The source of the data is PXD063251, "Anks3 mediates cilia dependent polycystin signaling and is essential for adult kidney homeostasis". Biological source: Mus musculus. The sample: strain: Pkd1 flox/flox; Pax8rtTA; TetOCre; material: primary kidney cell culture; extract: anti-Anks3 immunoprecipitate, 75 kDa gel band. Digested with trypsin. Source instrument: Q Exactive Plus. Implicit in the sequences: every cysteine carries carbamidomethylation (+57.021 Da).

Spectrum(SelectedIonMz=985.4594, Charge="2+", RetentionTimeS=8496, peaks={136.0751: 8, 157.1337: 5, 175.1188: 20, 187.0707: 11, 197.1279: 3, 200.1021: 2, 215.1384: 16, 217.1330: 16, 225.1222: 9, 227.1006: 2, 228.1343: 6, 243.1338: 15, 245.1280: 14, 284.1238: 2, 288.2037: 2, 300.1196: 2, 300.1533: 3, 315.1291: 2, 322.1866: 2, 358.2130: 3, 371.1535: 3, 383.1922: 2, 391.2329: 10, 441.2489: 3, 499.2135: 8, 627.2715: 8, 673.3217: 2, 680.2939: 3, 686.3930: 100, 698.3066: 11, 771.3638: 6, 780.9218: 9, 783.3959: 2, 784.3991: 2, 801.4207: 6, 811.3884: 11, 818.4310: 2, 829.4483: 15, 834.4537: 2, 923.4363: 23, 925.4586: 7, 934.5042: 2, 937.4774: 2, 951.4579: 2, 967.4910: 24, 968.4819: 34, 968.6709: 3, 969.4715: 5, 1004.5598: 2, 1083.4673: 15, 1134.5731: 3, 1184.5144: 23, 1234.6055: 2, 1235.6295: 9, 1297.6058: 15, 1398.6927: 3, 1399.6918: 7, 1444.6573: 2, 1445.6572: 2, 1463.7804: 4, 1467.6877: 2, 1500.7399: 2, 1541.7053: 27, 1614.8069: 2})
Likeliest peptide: ELGEPFLTCPNFNEFR - 99%
PTMs: only the fixed ones
Formula: C89H128N22O27S
Theoretical neutral mass: 1968.9040 Da
Error: +0.1 ppm
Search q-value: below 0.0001
Source protein: Paternally-expressed gene 3 protein (Peg3, Q3URU2)
Species: Mus musculus
Precursor neutral mass: 1968.904 Da
Order not fixed by the main ion series: E1-L2, P10-E14
Fragment ions: 175.1188 is y1, 215.1384 is a2, 225.1222 is b2-H2O, 243.1338 is b2, 284.1238 is int GEP, 300.1533 is b3, 322.1866 is y2, 358.2130 is int PFL, 673.3217 is b6, 771.3638 is y12++, 923.4363 is y7, 1083.4673 is y8, 1184.5144 is y9, 1297.6058 is y10, 1444.6573 is y11, 1445.6572 is y11 M+1